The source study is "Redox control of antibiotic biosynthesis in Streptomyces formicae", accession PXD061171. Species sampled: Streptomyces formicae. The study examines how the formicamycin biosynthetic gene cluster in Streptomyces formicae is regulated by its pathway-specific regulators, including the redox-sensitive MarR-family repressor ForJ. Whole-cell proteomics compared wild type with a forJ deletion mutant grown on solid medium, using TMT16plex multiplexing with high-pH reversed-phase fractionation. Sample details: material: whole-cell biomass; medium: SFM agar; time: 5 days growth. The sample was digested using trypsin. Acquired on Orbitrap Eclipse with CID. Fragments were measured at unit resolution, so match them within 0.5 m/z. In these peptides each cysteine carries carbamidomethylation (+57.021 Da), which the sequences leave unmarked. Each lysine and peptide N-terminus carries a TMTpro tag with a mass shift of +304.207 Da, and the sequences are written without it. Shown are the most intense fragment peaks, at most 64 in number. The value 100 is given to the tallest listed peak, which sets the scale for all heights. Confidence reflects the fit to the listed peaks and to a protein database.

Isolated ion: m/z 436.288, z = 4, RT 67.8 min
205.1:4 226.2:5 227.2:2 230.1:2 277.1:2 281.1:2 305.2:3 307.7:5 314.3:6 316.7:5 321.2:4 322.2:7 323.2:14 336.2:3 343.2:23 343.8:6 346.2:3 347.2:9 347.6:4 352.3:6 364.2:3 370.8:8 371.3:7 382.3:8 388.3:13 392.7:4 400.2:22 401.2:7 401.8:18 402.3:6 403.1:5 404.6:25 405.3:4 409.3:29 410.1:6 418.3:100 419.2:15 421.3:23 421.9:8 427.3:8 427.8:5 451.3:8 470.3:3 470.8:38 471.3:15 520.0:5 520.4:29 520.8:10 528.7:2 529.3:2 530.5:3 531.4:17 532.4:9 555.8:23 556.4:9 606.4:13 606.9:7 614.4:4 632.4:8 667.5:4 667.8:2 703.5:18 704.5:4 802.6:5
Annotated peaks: 409.3 y3 | 421.3 y4^2+ | 470.8 y5^2+ | 520.4 y6^2+ | 555.8 y7^2+ | 606.4 y8^2+ | 418.3 b1 | 531.4 b2 | 632.4 b3 | 703.5 b4 | 802.6 b5 | 401.8 b5^2+ | 667.5 b7^2+ | 614.4 b3-H2O | 410.1 y3 M+1 | 419.2 b1 M+1 | 704.5 b4 M+1
Candidates: {"LITAVVKPHR": "99%"}
Intensity explained: 53%
Bond coverage: 7 of 9
Observed mass: 1741.123 Da
Residues whose order the peaks leave open: P8-R10